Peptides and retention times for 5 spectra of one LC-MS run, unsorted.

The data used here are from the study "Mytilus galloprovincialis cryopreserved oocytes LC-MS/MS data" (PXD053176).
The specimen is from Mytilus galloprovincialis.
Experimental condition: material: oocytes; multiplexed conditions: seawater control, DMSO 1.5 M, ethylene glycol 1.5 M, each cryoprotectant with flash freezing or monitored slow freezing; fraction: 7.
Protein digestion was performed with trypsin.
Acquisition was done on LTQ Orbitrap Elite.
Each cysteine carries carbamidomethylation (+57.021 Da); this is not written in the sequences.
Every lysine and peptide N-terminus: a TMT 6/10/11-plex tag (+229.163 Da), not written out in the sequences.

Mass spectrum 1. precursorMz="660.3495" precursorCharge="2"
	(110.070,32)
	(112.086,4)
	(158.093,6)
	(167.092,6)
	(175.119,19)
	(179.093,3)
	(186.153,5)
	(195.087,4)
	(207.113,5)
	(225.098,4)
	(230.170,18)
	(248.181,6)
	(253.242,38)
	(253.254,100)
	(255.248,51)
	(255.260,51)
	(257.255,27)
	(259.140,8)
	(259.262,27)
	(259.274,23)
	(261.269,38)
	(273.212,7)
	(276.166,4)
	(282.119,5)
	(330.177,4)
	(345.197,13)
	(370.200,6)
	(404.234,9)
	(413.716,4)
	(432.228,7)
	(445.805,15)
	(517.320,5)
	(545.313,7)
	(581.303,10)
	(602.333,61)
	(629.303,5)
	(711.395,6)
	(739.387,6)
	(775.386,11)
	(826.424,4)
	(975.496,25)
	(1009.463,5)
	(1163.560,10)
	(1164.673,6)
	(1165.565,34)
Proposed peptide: DSLGHSFATR - 0.99
Fragment matches:
110.070,imm. H
112.086,imm. R-NH3
158.093,y1-NH3
175.119,y1
230.170,intact tag
259.140,y2-NH3
276.166,y2
282.119,GHS internal
330.177,y3-NH3
345.197,b1
370.200,b5²⁺
404.234,a2
413.716,b6²⁺
432.228,b2
517.320,a3
545.313,b3
581.303,y5
602.333,b4
711.395,a5
739.387,b5
775.386,y7
826.424,b6
975.496,y9
Elution time: 65.0 minutes

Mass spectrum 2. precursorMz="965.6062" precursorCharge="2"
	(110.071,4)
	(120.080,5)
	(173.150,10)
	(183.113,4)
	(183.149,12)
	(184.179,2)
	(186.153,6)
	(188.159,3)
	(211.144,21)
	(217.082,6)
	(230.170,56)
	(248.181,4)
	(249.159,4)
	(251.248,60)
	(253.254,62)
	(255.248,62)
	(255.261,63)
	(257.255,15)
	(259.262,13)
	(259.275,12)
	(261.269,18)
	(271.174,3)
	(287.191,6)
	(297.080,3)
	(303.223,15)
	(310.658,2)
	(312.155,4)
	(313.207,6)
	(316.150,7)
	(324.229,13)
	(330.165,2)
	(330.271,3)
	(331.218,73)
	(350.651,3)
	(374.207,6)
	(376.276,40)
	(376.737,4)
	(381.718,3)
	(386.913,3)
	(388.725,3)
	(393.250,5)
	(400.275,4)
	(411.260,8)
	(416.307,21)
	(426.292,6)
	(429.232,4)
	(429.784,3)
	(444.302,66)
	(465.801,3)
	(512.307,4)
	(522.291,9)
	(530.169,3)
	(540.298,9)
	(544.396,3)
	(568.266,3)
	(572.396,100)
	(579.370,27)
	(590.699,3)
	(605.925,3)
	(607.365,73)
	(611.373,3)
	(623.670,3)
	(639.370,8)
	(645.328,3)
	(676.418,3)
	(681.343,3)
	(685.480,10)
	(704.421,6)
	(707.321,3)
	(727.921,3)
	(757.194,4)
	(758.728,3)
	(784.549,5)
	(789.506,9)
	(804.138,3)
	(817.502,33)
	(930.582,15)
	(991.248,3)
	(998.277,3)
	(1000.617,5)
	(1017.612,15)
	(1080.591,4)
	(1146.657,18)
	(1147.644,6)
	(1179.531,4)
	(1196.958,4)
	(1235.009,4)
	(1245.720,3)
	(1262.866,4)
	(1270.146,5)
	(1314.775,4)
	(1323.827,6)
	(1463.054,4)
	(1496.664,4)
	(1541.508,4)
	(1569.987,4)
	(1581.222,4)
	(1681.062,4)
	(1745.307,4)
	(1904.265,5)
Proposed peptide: TLYPLLSEVIPVK - 0.99
Fragment matches:
183.149,PL-CO internal
211.144,PL internal
217.082,SE internal
230.170,intact tag
303.223,a1
312.155,LSE-H2O internal
316.150,SEV internal
324.229,PLL internal
330.165,LSE internal
331.218,b1
374.207,LYP internal
376.276,y1
411.260,PLLS internal
416.307,a2
426.292,b2-H2O
429.232,LSEV internal
444.302,b2
572.396,y3
579.370,a3
607.365,b3
639.370,PLLSEV internal
676.418,a4
685.480,y4
704.421,b4
784.549,y5
789.506,a5
817.502,b5
930.582,b6
1000.617,y7
1017.612,b7
1146.657,b8
1245.720,b9
Elution time: 185.3 minutes

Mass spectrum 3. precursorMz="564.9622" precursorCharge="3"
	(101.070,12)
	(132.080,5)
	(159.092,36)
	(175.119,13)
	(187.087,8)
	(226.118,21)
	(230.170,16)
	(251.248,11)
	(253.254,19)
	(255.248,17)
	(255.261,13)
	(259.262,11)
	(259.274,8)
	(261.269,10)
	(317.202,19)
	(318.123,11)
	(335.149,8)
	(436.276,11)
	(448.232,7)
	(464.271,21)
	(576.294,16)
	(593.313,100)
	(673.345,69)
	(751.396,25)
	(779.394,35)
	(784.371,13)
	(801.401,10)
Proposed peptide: SFEWIQPQICR - 0.99
Fragment matches:
101.070,imm. Q
159.092,imm. W
175.119,y1
226.118,QP internal
230.170,intact tag
317.202,b1
318.123,y2-NH3
335.149,y2
436.276,a2
448.232,y3
464.271,b2
576.294,y4
593.313,b3
673.345,y5
751.396,a4
779.394,b4
784.371,y6-NH3
801.401,y6
Elution time: 138.2 minutes

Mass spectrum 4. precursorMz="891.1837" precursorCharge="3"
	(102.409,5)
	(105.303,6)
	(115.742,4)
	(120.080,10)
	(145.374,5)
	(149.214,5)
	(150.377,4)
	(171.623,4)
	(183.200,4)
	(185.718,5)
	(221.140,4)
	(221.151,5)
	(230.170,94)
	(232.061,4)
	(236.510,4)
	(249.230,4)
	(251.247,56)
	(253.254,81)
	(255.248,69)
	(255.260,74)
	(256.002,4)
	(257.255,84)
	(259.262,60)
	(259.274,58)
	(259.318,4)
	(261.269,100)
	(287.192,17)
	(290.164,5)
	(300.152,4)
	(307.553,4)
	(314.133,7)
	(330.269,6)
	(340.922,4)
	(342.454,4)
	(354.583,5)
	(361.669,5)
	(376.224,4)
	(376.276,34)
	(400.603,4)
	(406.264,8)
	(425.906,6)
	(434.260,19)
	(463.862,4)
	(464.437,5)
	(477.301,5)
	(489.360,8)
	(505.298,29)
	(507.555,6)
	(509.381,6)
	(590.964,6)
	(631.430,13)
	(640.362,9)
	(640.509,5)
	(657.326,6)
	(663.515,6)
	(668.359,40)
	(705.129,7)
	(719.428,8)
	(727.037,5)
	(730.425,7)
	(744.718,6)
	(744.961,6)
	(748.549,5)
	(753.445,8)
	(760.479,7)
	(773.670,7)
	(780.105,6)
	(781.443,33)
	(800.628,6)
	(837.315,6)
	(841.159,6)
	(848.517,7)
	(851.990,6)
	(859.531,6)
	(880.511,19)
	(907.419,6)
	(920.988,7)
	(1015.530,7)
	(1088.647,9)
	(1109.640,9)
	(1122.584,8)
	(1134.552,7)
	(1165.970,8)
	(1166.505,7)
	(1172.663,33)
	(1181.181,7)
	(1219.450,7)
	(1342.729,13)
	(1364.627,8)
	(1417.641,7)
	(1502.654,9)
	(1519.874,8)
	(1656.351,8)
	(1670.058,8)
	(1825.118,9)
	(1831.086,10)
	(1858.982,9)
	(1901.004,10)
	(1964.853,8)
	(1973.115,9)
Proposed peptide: GFAYIVFKDPSEVEAALK - 0.99
Fragment matches:
120.080,imm. F
230.170,intact tag
287.192,b1
376.276,y1
406.264,a2
434.260,b2
477.301,a3
489.360,y2
505.298,b3
631.430,y4
640.362,a4
668.359,b4
753.445,a5
760.479,y5
781.443,b5
880.511,b6
1172.663,y9
Elution time: 172.7 minutes

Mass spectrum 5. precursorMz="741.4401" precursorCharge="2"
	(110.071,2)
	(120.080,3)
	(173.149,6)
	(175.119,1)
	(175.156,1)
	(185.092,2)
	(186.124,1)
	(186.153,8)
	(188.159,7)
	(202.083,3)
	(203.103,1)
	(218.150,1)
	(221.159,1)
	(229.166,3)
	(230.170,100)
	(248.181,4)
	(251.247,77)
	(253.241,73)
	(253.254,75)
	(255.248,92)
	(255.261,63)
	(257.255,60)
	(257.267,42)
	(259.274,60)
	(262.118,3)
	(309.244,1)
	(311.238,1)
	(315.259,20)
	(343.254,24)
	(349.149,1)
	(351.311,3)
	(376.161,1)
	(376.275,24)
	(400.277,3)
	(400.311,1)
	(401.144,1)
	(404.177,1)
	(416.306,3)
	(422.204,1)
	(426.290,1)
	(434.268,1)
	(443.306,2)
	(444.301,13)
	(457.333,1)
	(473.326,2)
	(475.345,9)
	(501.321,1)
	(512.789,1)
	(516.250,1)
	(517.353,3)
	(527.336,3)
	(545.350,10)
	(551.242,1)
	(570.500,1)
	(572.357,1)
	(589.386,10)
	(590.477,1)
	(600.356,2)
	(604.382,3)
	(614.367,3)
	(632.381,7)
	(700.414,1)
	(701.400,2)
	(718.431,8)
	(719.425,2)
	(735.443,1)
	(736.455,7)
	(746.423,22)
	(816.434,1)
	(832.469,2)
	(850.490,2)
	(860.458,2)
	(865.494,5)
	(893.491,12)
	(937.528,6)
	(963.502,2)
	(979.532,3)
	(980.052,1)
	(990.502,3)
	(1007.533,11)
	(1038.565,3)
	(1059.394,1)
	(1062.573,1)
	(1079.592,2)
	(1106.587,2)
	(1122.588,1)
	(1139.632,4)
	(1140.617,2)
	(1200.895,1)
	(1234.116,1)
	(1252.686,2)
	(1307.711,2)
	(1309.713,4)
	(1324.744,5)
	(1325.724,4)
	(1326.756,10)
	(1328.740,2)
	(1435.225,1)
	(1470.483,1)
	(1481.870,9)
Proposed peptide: LTTSNFNVK - 0.99
Fragment matches:
120.080,imm. F
230.170,intact tag
315.259,a1
343.254,b1
349.149,SNF internal
376.161,NFN internal
376.275,y1
404.177,TTSN internal
416.306,a2
426.290,b2-H2O
444.301,b2
457.333,y2-H2O
475.345,y2
517.353,a3
527.336,b3-H2O
545.350,b3
572.357,y3-NH3
589.386,y3
604.382,a4
614.367,b4-H2O
632.381,b4
718.431,a5
719.425,y4-NH3
736.455,y4
746.423,b5
850.490,y5
865.494,a6
893.491,b6
937.528,y6
990.502,b7-NH3
1007.533,b7
1122.588,y8-NH3
1139.632,y8
1481.870,prec
Elution time: 106.7 minutes